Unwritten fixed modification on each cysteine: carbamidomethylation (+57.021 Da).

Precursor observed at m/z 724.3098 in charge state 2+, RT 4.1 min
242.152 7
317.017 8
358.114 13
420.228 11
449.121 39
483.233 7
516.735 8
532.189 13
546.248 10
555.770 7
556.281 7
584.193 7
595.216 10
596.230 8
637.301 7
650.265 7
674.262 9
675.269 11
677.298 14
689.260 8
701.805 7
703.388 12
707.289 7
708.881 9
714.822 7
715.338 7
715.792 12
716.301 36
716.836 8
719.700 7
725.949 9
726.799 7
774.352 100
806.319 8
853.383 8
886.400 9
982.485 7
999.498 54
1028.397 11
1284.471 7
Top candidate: CCQPKPPCCIK (prob. 75%) / other (prob. 25%)
Ion assignments: [(774.352, "y6"), (999.498, "y8"), (449.121, "b3"), (677.298, "y5"), (715.792, "prec-17^2"), (1028.397, "b8"), (674.262, "b5"), (1284.471, "b10-17"), (483.233, "int KPPC"), (555.770, "y9-17^2")]

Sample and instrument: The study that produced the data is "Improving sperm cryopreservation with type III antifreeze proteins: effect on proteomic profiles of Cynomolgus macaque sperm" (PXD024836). Recorded for this sample: organism: Macaca fascicularis; material: sperm. Digest: trypsin. What were the spectra measured on? timsTOF Pro.